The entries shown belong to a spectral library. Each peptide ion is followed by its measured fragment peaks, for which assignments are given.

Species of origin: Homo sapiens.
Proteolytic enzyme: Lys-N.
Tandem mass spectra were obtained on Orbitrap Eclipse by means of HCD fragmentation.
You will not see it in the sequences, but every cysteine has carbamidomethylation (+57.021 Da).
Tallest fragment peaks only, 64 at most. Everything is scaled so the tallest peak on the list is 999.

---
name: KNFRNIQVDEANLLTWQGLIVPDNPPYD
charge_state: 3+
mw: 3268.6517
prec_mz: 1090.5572
peak_list:
  - [120.08, 35, "imm. F"]
  - [129.10, 92]
  - [136.08, 47, "imm. Y"]
  - [159.09, 37, "imm. W"]
  - [213.09, 35, "internal-PD"]
  - [229.03, 80]
  - [233.13, 64, "internal-PY-28"]
  - [261.12, 59, "internal-PY"]
  - [297.11, 38, "y(2)"]
  - [327.13, 147, "internal-PDN"]
  - [358.18, 50, "internal-PPY"]
  - [394.16, 191, "y(3)"]
  - [473.20, 64, "y(4)-18"]
  - [491.21, 999, "y(4)"]
  - [605.26, 45, "y(5)"]
  - [715.36, 51, "b(12)^2"]
  - [771.91, 63, "b(13)^2"]
  - [773.43, 49, "b(6)"]
  - [800.31, 41, "y(7)-17"]
  - [817.33, 263, "y(7)"]
  - [828.45, 73, "b(14)^2"]
  - [869.97, 40, "b(15)-18^2"]
  - [878.97, 43, "b(15)^2"]
  - [901.49, 37, "b(7)"]
  - [916.41, 49, "y(8)"]
  - [963.50, 37, "b(16)-17^2"]
  - [972.01, 37, "b(16)^2"]
  - [985.01, 46]
  - [1000.57, 51, "b(8)"]
  - [1027.55, 36]
  - [1036.00, 47]
  - [1036.56, 43]
  - [1039.14, 38]
  - [1039.55, 91]
  - [1039.79, 74]
  - [1039.99, 55]
  - [1041.55, 48]
  - [1055.55, 40, "b(18)-18^2"]
  - [1056.04, 37, "b(18)-17^2"]
  - [1064.55, 99, "b(18)^2"]
  - [1065.04, 86]
  - [1065.59, 78]
  - [1082.57, 48]
  - [1087.54, 97]
  - [1087.79, 64]
  - [1107.09, 47]
  - [1112.58, 47, "b(19)-17^2"]
  - [1115.59, 50, "b(9)"]
  - [1121.10, 150, "b(19)^2"]
  - [1163.62, 42]
  - [1177.63, 106, "b(20)^2"]
  - [1178.13, 175, "b(20)^2 iso1"]
  - [1179.15, 39]
  - [1218.65, 52, "b(21)-17^2"]
  - [1227.17, 163, "b(21)^2"]
  - [1227.67, 281, "b(21)^2 iso1"]
  - [1228.62, 55]
  - [1299.20, 38]
  - [1315.68, 39, "b(11)"]
  - [1333.71, 35]
  - [1382.22, 35]
  - [1390.25, 80, "b(24)^2"]
  - [1430.73, 37]
  - [1655.89, 47, "b(14)"]
Est. probability: 0.99

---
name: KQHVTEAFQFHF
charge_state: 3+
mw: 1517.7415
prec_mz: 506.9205
peak_list:
  - [120.08, 999, "b(2)-18^2"]
  - [126.87, 147]
  - [129.10, 627]
  - [131.05, 154]
  - [136.08, 173]
  - [229.01, 284]
  - [229.04, 498]
  - [285.13, 310, "y(2)-18"]
  - [303.15, 471, "y(2)"]
  - [348.16, 131, "internal-EAF"]
  - [362.20, 236, "b(6)^2"]
  - [380.11, 135]
  - [393.19, 145]
  - [394.22, 367, "b(3)"]
  - [450.21, 166, "y(3)"]
  - [493.29, 185, "b(4)"]
  - [578.27, 256, "y(4)"]
  - [597.58, 176]
  - [602.31, 322]
  - [673.33, 201]
  - [695.35, 462]
  - [695.84, 206, "y(11)^2"]
  - [723.37, 161, "b(6)"]
  - [725.33, 288, "y(5)"]
  - [796.37, 248, "y(6)"]
  - [925.42, 144, "y(7)"]
  - [1026.49, 128, "y(8)"]
  - [1321.36, 182]
  - [1435.86, 168]
Est. probability: 0.99

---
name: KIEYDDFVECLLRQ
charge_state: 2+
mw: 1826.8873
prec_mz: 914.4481
peak_list:
  - [120.08, 76, "imm. F"]
  - [129.10, 999]
  - [136.07, 94, "imm. Y"]
  - [180.93, 66]
  - [192.80, 70]
  - [197.16, 198]
  - [229.03, 288]
  - [242.19, 91, "b(2)"]
  - [303.17, 90, "y(2)"]
  - [333.72, 60]
  - [371.23, 154, "b(3)"]
  - [407.31, 62]
  - [494.29, 64]
  - [506.29, 63]
  - [649.31, 61, "b(5)"]
  - [689.38, 183, "y(5)"]
  - [764.35, 88, "b(6)"]
  - [818.42, 284, "y(6)"]
  - [819.44, 87]
  - [841.42, 87, "b(13)^2"]
  - [858.42, 66]
  - [881.12, 86]
  - [886.45, 86]
  - [905.95, 94, "precursor-17^2"]
  - [917.48, 284, "y(7)"]
  - [1010.49, 71, "b(8)"]
  - [1064.56, 473, "y(8)"]
  - [1065.55, 151]
  - [1179.58, 362, "y(9)"]
  - [1182.53, 91]
  - [1246.63, 79]
  - [1294.60, 376, "y(10)"]
  - [1457.67, 566, "y(11)"]
  - [1568.69, 136, "y(12)-18"]
  - [1586.70, 846, "y(12)"]
  - [1587.73, 540]
  - [1699.81, 274, "y(13)"]
Est. probability: 0.99

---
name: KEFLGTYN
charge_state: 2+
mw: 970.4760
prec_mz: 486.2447
peak_list:
  - [120.08, 107, "imm. F"]
  - [129.10, 357]
  - [130.05, 31]
  - [133.06, 999, "y(1)"]
  - [136.08, 963, "imm. Y"]
  - [141.07, 32, "internal-GT-18"]
  - [141.10, 32]
  - [148.06, 27]
  - [159.08, 36, "internal-GT"]
  - [159.09, 26]
  - [173.13, 74]
  - [197.16, 59]
  - [201.12, 44]
  - [209.10, 37]
  - [227.11, 25]
  - [229.01, 43]
  - [229.04, 42]
  - [230.92, 26]
  - [237.12, 69, "internal-TY-28"]
  - [240.13, 79, "b(2)-18"]
  - [247.14, 35]
  - [258.14, 93, "b(2)"]
  - [261.16, 41, "internal-FL"]
  - [262.07, 38]
  - [265.12, 51, "internal-TY"]
  - [279.10, 90, "y(2)-17"]
  - [296.12, 186, "y(2)"]
  - [304.13, 93]
  - [315.68, 44]
  - [387.20, 33, "b(3)-18"]
  - [397.22, 44]
  - [405.21, 27, "b(3)"]
  - [406.22, 40]
  - [411.03, 23]
  - [419.23, 38]
  - [451.27, 29]
  - [490.30, 47, "a(4)"]
  - [518.30, 67, "b(4)"]
  - [520.29, 28]
  - [564.28, 43]
  - [565.27, 39]
  - [566.30, 49]
  - [575.31, 94, "b(5)"]
  - [632.37, 28]
  - [640.35, 31]
  - [648.37, 58, "a(6)"]
  - [658.36, 206, "b(6)-18"]
  - [676.37, 180, "b(6)"]
  - [694.35, 37]
  - [811.44, 80, "a(7)"]
  - [812.43, 33]
  - [821.42, 52, "b(7)-18"]
  - [839.42, 76, "b(7)"]
  - [840.44, 54]
Est. probability: 0.99

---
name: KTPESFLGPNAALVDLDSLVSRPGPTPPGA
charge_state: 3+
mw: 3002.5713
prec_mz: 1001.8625
peak_list:
  - [120.08, 330, "imm. F"]
  - [129.10, 510]
  - [130.05, 82]
  - [133.04, 90]
  - [136.08, 115]
  - [141.10, 87]
  - [159.09, 174]
  - [229.03, 353]
  - [244.13, 181, "y(3)"]
  - [341.18, 999, "y(4)"]
  - [546.29, 84]
  - [571.79, 152, "b(11)^2"]
  - [607.82, 83]
  - [693.36, 738, "y(8)"]
  - [790.41, 95]
  - [795.50, 94]
  - [803.43, 160, "b(7)"]
  - [849.46, 255, "y(9)"]
  - [850.45, 97]
  - [860.45, 180, "b(8)"]
  - [887.45, 94]
  - [931.48, 81]
  - [936.49, 473, "y(10)"]
  - [952.48, 83]
  - [986.50, 101]
  - [997.49, 113]
  - [999.53, 115]
  - [1012.48, 90]
  - [1019.52, 86]
  - [1035.56, 591, "y(11)"]
  - [1036.57, 157]
  - [1042.06, 110]
  - [1047.53, 85]
  - [1085.53, 106]
  - [1102.56, 82]
  - [1132.82, 98]
  - [1141.59, 90]
  - [1142.60, 133, "b(11)"]
  - [1145.60, 116]
  - [1147.61, 135, "b(22)-17^2"]
  - [1148.63, 224, "y(12)"]
  - [1156.11, 363, "b(22)^2"]
  - [1188.64, 147]
  - [1195.13, 121]
  - [1198.61, 124]
  - [1213.63, 160, "b(12)"]
  - [1214.61, 147]
  - [1218.65, 125, "y(13)-17"]
  - [1235.66, 250, "y(13)"]
  - [1236.65, 130]
  - [1273.64, 112]
  - [1323.17, 105]
  - [1323.70, 174, "b(26)-17^2"]
  - [1326.69, 160, "b(13)"]
  - [1332.19, 121, "b(26)^2"]
  - [1333.17, 125]
  - [1348.67, 111]
  - [1350.69, 247, "y(14)"]
  - [1408.83, 132]
  - [1410.83, 92]
  - [1425.77, 102, "b(14)"]
  - [1427.75, 103]
  - [1508.78, 103]
  - [1578.82, 96, "y(16)"]
Est. probability: 0.99

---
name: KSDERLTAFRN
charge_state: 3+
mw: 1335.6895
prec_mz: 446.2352
peak_list:
  - [120.08, 54, "imm. F"]
  - [129.10, 270]
  - [130.05, 31]
  - [133.04, 30]
  - [133.06, 26, "y(1)"]
  - [136.08, 47]
  - [141.10, 124]
  - [147.11, 28]
  - [149.04, 49]
  - [159.09, 68]
  - [162.02, 24]
  - [175.12, 34]
  - [179.05, 64]
  - [185.16, 61]
  - [229.02, 64]
  - [270.66, 37]
  - [272.13, 39, "y(2)-17"]
  - [342.02, 96]
  - [359.03, 86]
  - [360.03, 278]
  - [375.17, 36]
  - [402.55, 70]
  - [408.22, 35]
  - [415.14, 112]
  - [430.09, 26]
  - [431.59, 66]
  - [434.89, 63]
  - [437.65, 26]
  - [437.74, 33]
  - [439.25, 30, "y(7)^2"]
  - [440.56, 170, "precursor-17^3"]
  - [440.90, 67]
  - [489.24, 27]
  - [494.77, 39, "y(8)-18^2"]
  - [495.26, 205, "y(8)-17^2"]
  - [503.77, 668, "y(8)^2"]
  - [504.77, 34]
  - [507.27, 72, "y(4)"]
  - [538.78, 65]
  - [547.78, 329]
  - [552.77, 82, "y(9)-17^2"]
  - [560.30, 75]
  - [561.29, 121, "y(9)^2"]
  - [581.30, 44]
  - [587.28, 31]
  - [593.12, 39]
  - [595.80, 40, "y(10)-18^2"]
  - [596.29, 325, "y(10)-17^2"]
  - [601.28, 43]
  - [604.80, 999, "y(10)^2"]
  - [608.31, 82, "y(5)"]
  - [609.80, 39]
  - [610.29, 52]
  - [618.80, 32]
  - [667.34, 27]
  - [680.38, 119]
  - [706.21, 167]
  - [721.39, 55, "y(6)"]
  - [774.38, 26]
  - [920.46, 38]
Est. probability: 0.99